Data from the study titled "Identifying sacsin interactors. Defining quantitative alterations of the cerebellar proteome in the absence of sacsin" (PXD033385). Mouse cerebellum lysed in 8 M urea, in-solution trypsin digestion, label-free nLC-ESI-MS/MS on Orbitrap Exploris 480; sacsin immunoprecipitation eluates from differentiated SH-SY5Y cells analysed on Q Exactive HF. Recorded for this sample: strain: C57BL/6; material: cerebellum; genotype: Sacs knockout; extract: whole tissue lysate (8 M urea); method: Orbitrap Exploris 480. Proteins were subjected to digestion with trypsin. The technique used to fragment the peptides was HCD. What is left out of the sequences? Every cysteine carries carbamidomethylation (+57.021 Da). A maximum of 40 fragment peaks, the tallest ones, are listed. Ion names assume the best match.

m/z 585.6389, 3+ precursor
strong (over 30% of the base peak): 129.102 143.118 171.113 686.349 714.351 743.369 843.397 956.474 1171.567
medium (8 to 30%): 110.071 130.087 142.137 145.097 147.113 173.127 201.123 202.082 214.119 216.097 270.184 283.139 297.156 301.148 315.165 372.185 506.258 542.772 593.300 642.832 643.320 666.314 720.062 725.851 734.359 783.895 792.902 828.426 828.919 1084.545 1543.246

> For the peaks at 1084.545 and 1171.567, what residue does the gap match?
A gap of 87.022 fits serine (S), residue mass 87.032.

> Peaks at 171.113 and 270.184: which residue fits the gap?
The separation is 99.071, consistent with valine (V) at residue mass 99.068.

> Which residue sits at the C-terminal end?
Lysine [K].

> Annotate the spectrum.
147.113 -> y1 +K | 506.258 -> y5 | 643.320 -> y6 +H | 714.351 -> y7 +A | 843.397 -> y8 +E | 956.474 -> y9 +L | 1084.545 -> y10 +Q | 542.772 -> y10++ | 1171.567 -> y11 +S | 642.832 -> y12++ +L | 686.349 -> y13++ +S | 743.369 -> y14++ +N | 792.902 -> y15++ +V | 828.426 -> y16++ +A | 171.113 -> b2 +VA | 270.184 -> b3 +V | 129.102 -> y1-H2O | 130.087 -> y1-NH3 | 734.359 -> y14-H2O++ | 783.895 -> y15-H2O++ | 143.118 -> a2 | 173.127 -> int SL-CO | 201.123 -> int SL | 202.082 -> int NS | 214.119 -> int VN | 216.097 -> int SQ | 297.156 -> int NSL-H2O | 315.165 -> int NSL | 110.071 -> imm. H

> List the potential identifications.
VAVNSLSQLEAHNTGSK
Estimated confidence: high

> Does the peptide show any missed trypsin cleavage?
Zero missed sites.

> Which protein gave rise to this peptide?
Zinc finger protein 385B (ZNF385B, Q569K4, Homo sapiens), residues 292 to 308 (other genes whose proteins hold it: 2).

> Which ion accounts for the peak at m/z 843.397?
The ion at m/z 843.397 is y8, corresponding to the last 8 residues (EAHNTGSK), charge 1+.

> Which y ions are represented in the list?
y1, y5, y6, y7, y8, y9, y10, y11, y12, y13, y14, y15 and y16.